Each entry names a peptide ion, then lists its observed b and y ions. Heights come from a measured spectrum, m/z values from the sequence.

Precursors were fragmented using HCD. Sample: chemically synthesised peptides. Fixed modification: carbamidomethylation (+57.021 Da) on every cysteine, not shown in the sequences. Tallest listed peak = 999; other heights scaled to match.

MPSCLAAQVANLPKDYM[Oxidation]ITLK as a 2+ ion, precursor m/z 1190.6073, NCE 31
147.113 194 y_1
316.133 189 b_3
361.245 135 y_3
474.329 180 y_4
476.163 327 b_4
589.247 309 b_5
660.284 269 b_6
731.321 251 b_7
784.427 168 y_6
859.380 424 b_8
896.487 296 y_16²⁺
899.454 227 y_7
958.448 330 b_9
1029.486 169 b_10
1124.602 999 y_9
1125.087 274 y_20²⁺
1143.529 217 b_11
1237.686 247 y_10
1256.613 537 b_12
1422.766 526 y_12
1521.834 239 y_13
1649.893 199 y_14
1791.967 205 y_16

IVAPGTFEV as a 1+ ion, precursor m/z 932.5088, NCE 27
213.160 24 b_2
247.129 12 y_2
284.197 18 b_3
394.197 18 y_3
438.271 5 b_5
495.245 8 y_4
539.319 23 b_6
552.266 5 y_5
649.319 999 y_6
686.387 43 b_7
720.356 292 y_7
815.430 29 b_8

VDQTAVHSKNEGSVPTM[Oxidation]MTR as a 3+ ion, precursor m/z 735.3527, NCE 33
175.119 49 y_1
215.103 114 b_2
276.167 15 y_2
343.161 87 b_3
376.675 385 y_6²⁺
426.209 27 y_7²⁺
444.209 24 b_4
515.246 75 b_5
540.775 21 b_10²⁺
554.242 63 y_4
605.297 48 b_11²⁺
614.314 22 b_6
655.290 128 y_5
677.323 59 b_13²⁺
726.857 74 b_14²⁺
727.342 58 y_13²⁺
751.373 38 b_7
752.343 999 y_6
795.872 91 y_14²⁺
845.406 57 y_15²⁺
851.411 62 y_7
880.925 54 y_16²⁺
899.425 17 b_17²⁺
931.448 148 y_17²⁺
938.443 46 y_8
995.465 123 y_9
995.478 123 y_18²⁺
1052.991 52 y_19²⁺
1124.507 25 y_10
1209.586 18 b_11
1238.550 23 y_11
1353.639 19 b_13

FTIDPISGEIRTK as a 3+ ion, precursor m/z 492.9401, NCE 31
147.113 34 y_1
248.160 13 y_2
249.123 204 b_2
259.176 7 y_4²⁺
323.698 4 y_5²⁺
352.208 22 y_6²⁺
362.207 5 b_3
395.725 69 y_7²⁺
404.262 33 y_3
452.267 31 y_8²⁺
477.234 71 b_4
500.793 999 y_9²⁺
517.346 89 y_4
558.306 336 y_10²⁺
574.287 66 b_5
614.848 224 y_11²⁺
646.388 29 y_5
665.372 134 y_12²⁺
687.371 13 b_6
703.410 181 y_6
774.403 8 b_7
790.442 586 y_7
903.526 66 y_8
1000.579 122 y_9
1115.605 62 y_10

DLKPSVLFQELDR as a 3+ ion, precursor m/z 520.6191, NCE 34
175.119 419 y_1
202.119 27 y_3²⁺
229.118 64 b_2
290.146 198 y_2
330.669 39 y_5²⁺
357.213 66 b_3
377.229 20 b_7²⁺
403.230 491 y_3
404.203 80 y_6²⁺
450.763 8 b_8²⁺
454.266 16 b_4
532.273 999 y_4
541.298 98 b_5
602.322 10 y_10²⁺
640.366 858 b_6
660.331 934 y_5
666.370 42 y_11²⁺
753.451 582 b_7
807.400 592 y_6
900.519 67 b_8
920.484 64 y_7
1028.578 8 b_9
1106.584 10 y_9

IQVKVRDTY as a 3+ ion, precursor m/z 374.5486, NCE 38
182.081 302 y_1
242.150 107 b_2
283.129 85 y_2
341.218 11 b_3
420.259 34 b_7²⁺
554.257 355 y_4
653.325 908 y_5
781.420 999 y_6
880.489 125 y_7